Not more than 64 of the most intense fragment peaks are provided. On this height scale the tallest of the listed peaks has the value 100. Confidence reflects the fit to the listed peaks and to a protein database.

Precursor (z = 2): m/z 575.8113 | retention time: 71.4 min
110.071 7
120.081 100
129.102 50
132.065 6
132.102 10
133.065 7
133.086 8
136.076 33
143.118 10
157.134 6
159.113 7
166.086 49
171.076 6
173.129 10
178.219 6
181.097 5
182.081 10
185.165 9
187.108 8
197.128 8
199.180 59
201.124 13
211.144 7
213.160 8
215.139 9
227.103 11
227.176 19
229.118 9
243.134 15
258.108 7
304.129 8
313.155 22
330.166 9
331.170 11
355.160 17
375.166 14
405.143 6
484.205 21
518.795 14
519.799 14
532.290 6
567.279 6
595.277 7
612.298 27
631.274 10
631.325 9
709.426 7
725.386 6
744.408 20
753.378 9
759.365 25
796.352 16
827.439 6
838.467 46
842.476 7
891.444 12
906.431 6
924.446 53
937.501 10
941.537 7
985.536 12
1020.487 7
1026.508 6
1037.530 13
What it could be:
1) IIKPEQEFF (confidence 99%)
Modifications: none; Theoretical neutral mass: 1149.6070 Da; Mass error: +0.9 ppm; Explained intensity: 47%; Protein match: Anoctamin-6 (ANO6, Q4KMQ2); Taxon: Homo sapiens
Matched peaks: 120.08 immonium F; 166.09 y1; 199.18 a2; 227.10 internal PE; 227.18 b2; 258.11 internal EQ; 313.16 y2; 355.16 internal PEQ; 484.21 internal PEQE; 631.27 internal PEQEF; 709.43 b6; 796.35 y6; 838.47 b7; 906.43 y7-18; 924.45 y7; 985.54 b8; 1037.53 y8

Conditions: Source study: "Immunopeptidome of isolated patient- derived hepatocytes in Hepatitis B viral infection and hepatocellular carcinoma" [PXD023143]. The sample was prepared from Homo sapiens. Recorded for this sample: extract: HLA-I bound peptides (immunoprecipitation). No protease was used to prepare these peptides. MS/MS on Orbitrap Fusion Lumos, fragmentation by HCD.